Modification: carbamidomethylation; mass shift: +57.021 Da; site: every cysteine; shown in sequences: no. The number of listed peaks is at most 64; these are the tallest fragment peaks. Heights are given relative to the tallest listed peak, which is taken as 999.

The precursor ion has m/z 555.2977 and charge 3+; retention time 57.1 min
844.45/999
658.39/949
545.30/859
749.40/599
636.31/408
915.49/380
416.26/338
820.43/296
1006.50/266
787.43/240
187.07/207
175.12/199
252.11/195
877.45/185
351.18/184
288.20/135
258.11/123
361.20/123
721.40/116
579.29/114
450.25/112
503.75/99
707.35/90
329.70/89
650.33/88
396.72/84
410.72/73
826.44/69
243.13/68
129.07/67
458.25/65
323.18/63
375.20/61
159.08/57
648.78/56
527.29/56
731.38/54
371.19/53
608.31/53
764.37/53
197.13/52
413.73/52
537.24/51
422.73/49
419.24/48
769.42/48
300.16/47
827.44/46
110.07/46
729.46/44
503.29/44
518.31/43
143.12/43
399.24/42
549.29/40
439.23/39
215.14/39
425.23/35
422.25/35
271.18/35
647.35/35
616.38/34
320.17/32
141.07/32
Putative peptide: unidentified
Measured neutral mass: 1662.871 Da

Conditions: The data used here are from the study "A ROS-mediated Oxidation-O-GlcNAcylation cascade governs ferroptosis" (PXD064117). Source organism: Homo sapiens. The sample: material: immunoprecipitated FOXK2 protein; extract: FOXK2 immunoprecipitation, S-Trap digest. Digestion was done with trypsin. Spectra were acquired by HCD fragmentation; the instrument was Orbitrap Fusion Lumos.